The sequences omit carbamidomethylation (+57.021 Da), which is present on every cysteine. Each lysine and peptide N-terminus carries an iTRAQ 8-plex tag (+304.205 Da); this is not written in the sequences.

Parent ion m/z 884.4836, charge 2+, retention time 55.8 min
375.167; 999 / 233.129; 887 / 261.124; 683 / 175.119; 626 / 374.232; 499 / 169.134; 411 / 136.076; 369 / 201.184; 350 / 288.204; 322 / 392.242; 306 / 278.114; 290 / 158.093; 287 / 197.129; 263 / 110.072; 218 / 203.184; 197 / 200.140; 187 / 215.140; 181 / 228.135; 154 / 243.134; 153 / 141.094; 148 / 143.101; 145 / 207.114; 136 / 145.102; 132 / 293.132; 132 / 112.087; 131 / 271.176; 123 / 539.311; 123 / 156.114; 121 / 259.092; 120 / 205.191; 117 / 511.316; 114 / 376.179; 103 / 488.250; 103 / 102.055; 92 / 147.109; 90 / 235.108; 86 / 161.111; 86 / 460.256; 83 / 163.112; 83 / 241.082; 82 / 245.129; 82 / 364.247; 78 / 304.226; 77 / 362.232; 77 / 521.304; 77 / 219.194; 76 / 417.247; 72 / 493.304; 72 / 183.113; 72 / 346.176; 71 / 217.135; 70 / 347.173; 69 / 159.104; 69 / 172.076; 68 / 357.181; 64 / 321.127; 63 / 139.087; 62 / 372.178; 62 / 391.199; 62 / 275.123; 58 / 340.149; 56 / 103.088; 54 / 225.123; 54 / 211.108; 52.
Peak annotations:
175.119 → y1
288.204 → y2
417.247 → y3
392.242 → b1
158.093 → y1-NH3
271.176 → y2-NH3
364.247 → a1
102.055 → immonium E
112.087 → immonium R-NH3
First choice: SEERRFLEELR, probability 75%; or SFPVPYNLEELR, probability 15%

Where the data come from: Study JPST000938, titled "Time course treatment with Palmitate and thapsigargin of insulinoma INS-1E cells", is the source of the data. Origin (species): Rattus rattus. Recorded for this sample: material: INS-1E insulinoma cells; strain: INS-1E. Peptides were generated by digestion with trypsin. For these measurements the instrument was LTQ Orbitrap Velos and fragmentation was done by HCD.